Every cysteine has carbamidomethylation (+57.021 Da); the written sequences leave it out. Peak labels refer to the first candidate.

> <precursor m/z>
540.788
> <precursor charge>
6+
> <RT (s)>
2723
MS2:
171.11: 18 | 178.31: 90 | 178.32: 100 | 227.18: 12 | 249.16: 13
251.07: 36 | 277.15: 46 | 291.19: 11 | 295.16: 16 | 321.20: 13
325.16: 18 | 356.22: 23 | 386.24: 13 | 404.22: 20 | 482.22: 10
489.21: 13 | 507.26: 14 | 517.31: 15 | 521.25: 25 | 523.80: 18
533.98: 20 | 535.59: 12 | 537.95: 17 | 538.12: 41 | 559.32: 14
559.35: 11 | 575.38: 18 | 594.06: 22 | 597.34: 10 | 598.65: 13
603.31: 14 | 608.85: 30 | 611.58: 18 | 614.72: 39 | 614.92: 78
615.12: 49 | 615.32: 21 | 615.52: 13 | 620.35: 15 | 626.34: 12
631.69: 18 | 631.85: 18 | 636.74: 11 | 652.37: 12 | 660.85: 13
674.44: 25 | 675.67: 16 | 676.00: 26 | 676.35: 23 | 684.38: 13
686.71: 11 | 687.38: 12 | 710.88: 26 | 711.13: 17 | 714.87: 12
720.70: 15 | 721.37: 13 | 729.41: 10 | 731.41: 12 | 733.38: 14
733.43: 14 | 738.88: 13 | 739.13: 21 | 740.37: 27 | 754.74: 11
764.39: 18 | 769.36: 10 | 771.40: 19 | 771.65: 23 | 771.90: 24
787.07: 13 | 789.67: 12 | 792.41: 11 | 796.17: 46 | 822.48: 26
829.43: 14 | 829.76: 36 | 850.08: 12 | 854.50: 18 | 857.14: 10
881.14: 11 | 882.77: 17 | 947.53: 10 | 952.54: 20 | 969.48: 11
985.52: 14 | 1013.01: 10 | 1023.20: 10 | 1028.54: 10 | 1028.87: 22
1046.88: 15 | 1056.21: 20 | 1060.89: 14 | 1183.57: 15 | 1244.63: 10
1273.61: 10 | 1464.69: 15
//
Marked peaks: [(386.24, "z3"), (321.20, "z6(2+)"), (523.80, "z9(2+)"), (559.32, "z10(2+)"), (608.85, "z11(2+)"), (652.37, "z12(2+)"), (822.48, "z15(2+)"), (686.71, "z18(3+)"), (171.11, "b2"), (603.31, "c6"), (740.37, "c7"), (1183.57, "c11"), (969.48, "c17(2+)"), (1013.01, "c18(2+)"), (675.67, "c18(3+)"), (829.43, "c22(3+)"), (537.95, "precursor-NH3(6+)"), (538.12, "precursor-NH3(6+) iso1"), (676.00, "c18(3+) iso1"), (829.76, "c22(3+) iso1")]
Rank 1: AVTEQGHELSNEERNLLSVAYKNVVGARR [0.90]
Molecular formula: C137H227N45O46 | Calculated mass: 3238.6807 Da | Share of listed intensity explained: 20% | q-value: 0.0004 | Organism: Homo sapiens | Neutral mass: 3238.684 Da

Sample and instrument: Sampled organism(s): Homo sapiens. Sarkosyl-insoluble Tau from frontal cortex grey matter; urea denaturation, TCEP/chloroacetamide, trypsin/Lys-C digestion, Sep-Pak cleanup; 90 min nanoLC on 25 cm EasySpray C18, Orbitrap Fusion Lumos DDA with CID or EThcD/HCD decision tree. Proteolysis was carried out with trypsin. Setup: Orbitrap Fusion Lumos, EThcD.